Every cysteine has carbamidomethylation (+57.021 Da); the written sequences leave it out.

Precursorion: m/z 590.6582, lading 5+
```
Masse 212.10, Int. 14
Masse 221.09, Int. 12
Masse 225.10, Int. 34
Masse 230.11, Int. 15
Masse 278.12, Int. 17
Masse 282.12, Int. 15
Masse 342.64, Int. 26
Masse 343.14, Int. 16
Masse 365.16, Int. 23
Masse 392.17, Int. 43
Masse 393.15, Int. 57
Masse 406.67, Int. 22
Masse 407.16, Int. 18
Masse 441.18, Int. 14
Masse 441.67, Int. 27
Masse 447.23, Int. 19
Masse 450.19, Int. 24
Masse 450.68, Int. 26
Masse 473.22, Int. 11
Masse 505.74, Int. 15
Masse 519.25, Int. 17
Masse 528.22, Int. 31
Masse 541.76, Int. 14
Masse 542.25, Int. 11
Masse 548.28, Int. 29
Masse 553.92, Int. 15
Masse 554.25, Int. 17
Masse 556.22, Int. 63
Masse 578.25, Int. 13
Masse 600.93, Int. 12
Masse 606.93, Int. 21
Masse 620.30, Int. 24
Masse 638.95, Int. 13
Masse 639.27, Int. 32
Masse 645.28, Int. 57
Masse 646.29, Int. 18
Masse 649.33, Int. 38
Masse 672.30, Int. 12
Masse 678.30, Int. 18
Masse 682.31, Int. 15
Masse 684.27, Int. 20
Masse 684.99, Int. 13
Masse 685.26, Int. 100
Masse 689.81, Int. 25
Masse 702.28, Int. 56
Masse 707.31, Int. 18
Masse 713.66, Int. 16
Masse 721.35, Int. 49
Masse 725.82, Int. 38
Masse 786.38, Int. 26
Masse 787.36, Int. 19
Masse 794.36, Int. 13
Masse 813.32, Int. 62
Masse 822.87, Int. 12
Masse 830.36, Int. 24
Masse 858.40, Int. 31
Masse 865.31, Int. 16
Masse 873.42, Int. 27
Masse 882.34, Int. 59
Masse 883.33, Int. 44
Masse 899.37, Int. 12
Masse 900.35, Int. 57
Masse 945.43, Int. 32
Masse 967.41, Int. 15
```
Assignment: QGSHYEQSVDSSGHSGSHHSHTTSQER
Probability: 0.99
Modified residues: none | Chemical formula: C117H173N43O48 | Monoisotopic mass: 2948.2418 Da | Precursor error: +4.3 ppm | Cleavages seen: 15 of 26 | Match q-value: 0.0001 | Source protein: Filaggrin (FLG, P20930) | Location: 1825-1851 | Organism: Homo sapiens
Fragment annotation: y_4 519.25; y_5 620.30; y_6 721.35; y_7 858.40; y_8 945.43; y_8 2+ 473.22; y_9 2+ 541.76; y_12 2+ 682.31; y_13 2+ 725.82; y_14 2+ 794.36; y_15 2+ 822.87; y_17 3+ 606.93; y_18 2+ 967.41; y_18 3+ 645.28; y_19 3+ 678.30; y_20 3+ 707.31; b_6 702.28; b_4-H2O 392.17; b_4-NH3 393.15; b_5-NH3 556.22; b_5-H2O 2+ 278.12; b_6-H2O 684.27; b_6-NH3 685.26; b_6-H2O 2+ 342.64; b_6-NH3 2+ 343.14; b_7-NH3 813.32; b_7-H2O 2+ 406.67; b_7-NH3 2+ 407.16; b_8-H2O 899.37; b_8-NH3 900.35; b_8-H2O 2+ 450.19; b_8-NH3 2+ 450.68; int. SH 225.10; int. GSH 282.12

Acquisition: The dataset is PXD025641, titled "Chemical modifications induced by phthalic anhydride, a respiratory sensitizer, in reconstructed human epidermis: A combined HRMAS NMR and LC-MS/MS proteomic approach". Organism: Homo sapiens. Recorded for this sample: material: reconstructed human epidermis; treatment: phthalic anhydride (13C). The digestion used trypsin. Instrument = Q Exactive HF.